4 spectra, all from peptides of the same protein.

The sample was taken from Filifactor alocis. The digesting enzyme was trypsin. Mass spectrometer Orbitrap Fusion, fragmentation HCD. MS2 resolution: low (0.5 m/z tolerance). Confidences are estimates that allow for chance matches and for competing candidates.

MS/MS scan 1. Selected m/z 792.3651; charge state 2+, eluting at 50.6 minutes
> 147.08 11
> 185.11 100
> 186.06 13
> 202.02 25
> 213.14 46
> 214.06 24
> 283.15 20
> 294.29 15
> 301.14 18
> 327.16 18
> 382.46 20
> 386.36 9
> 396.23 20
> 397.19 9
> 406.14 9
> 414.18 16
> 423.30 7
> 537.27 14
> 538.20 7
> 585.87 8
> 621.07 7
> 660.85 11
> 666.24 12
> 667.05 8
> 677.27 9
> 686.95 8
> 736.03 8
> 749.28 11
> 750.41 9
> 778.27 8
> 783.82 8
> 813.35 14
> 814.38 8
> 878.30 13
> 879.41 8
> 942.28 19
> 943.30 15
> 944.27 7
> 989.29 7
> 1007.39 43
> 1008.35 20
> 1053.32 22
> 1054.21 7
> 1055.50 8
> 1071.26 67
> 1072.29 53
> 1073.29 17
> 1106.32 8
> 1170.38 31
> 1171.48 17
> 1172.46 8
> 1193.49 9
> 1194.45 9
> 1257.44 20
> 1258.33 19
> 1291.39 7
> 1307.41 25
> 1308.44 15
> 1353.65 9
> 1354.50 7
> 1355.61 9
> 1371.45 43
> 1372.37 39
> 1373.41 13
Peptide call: IVNSVEEM(+15.99)ENEFK, probability 99%
Fragment ions: a2 (185.11); y8 (1071.26); y8 isotope (1072.29); b2 (213.14); y11 (1371.45); y11 isotope (1372.37); y9 (1170.38); y8-18 (1053.32); b4-18 (396.23); y10 (1257.44); y7 (942.28); y10 isotope (1258.33); b3 (327.16); y9 isotope (1171.48); b4 (414.18); y6 (813.35); y4 (537.27); y5 (666.24); y1 (147.08); y3-17 (406.14); y12^2 (736.03); y6 isotope (814.38); y9^2 (585.87); y8-18 isotope (1054.21); y3 (423.30)

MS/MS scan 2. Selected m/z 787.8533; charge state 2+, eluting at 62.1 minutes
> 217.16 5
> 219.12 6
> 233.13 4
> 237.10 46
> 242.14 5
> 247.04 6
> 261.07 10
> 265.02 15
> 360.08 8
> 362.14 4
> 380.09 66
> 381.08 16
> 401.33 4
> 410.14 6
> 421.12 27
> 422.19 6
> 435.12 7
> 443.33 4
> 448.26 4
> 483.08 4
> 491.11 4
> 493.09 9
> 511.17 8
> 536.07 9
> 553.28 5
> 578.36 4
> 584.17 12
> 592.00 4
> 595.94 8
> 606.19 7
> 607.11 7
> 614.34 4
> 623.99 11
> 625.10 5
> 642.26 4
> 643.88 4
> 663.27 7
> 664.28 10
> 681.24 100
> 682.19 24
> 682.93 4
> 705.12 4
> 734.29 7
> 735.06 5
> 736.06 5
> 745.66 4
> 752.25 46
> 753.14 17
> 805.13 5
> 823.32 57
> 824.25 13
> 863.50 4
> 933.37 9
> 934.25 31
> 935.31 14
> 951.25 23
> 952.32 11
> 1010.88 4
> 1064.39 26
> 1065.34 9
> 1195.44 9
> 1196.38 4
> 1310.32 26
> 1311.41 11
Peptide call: TYDMLQAAPYC(+57.02)NK, probability 99%
Fragment ions: y5 (681.24); b3 (380.09); y7 (823.32); a2 (237.10); y6 (752.25); y3 (421.12); y9 (1064.39); y5 isotope (682.19); y8 (951.25); y6 isotope (753.14); b3 isotope (381.08); b2 (265.02); y7 isotope (824.25); y4 (584.17); y8 isotope (952.32); y2 (261.07); y5-17 (664.28); y10 (1195.44); y8-18 (933.37); b4-18 (493.09); y9 isotope (1065.34); b4 (511.17); b5-18 (606.19); y5-18 (663.27); y3 isotope (422.19); b2-18 (247.04); b3-18 (362.14); y10 isotope (1196.38); a4 (483.08)

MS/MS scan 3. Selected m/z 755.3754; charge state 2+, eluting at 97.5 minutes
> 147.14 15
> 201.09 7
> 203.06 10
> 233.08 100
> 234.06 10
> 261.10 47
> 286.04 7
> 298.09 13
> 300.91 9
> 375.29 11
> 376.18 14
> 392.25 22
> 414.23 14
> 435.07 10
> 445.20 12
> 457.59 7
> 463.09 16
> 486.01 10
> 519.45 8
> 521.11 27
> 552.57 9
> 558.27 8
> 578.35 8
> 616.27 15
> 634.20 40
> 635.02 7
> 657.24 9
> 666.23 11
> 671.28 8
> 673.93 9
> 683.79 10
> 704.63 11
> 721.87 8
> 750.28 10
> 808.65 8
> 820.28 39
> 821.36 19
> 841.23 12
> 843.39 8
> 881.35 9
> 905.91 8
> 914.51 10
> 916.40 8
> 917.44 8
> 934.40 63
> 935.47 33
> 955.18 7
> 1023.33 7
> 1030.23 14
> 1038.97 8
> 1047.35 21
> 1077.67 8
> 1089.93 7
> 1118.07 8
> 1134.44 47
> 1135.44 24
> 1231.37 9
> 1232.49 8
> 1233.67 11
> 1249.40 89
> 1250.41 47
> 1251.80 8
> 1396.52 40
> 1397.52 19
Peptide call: IFDSLNWLENMK, probability 99%
Fragment ions: a2 (233.08); y10 (1249.40); y7 (934.40); y10 isotope (1250.41); y9 (1134.44); b2 (261.10); y11 (1396.52); y5 (634.20); y6 (820.28); y7 isotope (935.47); y4 (521.11); y9 isotope (1135.44); y3 (392.25); y8 (1047.35); y11 isotope (1397.52); y6 isotope (821.36); b4 (463.09); y1 (147.14); y5-18 or y10-18^2 (616.27); b3 (376.18); b4-18 (445.20); a4 (435.07); y10-18 (1231.37); y7-17 (917.44); y7-18 (916.40); b5-18 (558.27); y5 isotope (635.02)

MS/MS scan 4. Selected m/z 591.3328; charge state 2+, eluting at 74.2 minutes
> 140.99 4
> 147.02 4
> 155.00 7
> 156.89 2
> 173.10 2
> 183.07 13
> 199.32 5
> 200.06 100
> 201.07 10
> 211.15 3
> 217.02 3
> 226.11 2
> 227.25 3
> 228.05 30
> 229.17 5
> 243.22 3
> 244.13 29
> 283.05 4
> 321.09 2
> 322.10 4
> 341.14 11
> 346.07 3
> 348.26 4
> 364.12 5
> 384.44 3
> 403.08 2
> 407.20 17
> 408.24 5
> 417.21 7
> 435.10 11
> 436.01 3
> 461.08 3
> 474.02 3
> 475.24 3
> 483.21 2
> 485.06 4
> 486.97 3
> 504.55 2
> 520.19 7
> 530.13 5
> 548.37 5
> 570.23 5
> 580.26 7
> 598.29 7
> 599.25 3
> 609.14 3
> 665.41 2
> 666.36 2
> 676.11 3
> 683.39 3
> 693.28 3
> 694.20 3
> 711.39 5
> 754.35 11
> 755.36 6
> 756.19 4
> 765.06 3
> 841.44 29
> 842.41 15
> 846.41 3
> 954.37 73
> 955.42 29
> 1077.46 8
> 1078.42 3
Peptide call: NILSYALYPK, probability 98%
Fragment ions: a2 (200.06); y8 (954.37); b2 (228.05); y8 isotope (955.42); y2 (244.13); y7 (841.44); y3 (407.20); y7 isotope (842.41); y6 (754.35); b3 (341.14); y4 (520.19); y6 isotope (755.36); y3 isotope (408.24); y1 (147.02); b2-17 (211.15); y2-18 (226.11)

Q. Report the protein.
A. Pyruvate carboxylase (pyc, D6GSB6).

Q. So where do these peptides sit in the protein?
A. IVNSVEEMENEFK (175-187), TYDMLQAAPYCNK (551-563), IFDSLNWLENMK (643-654), NILSYALYPK (970-979).

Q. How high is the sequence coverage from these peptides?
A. Covered residues: 48/1142 (4%).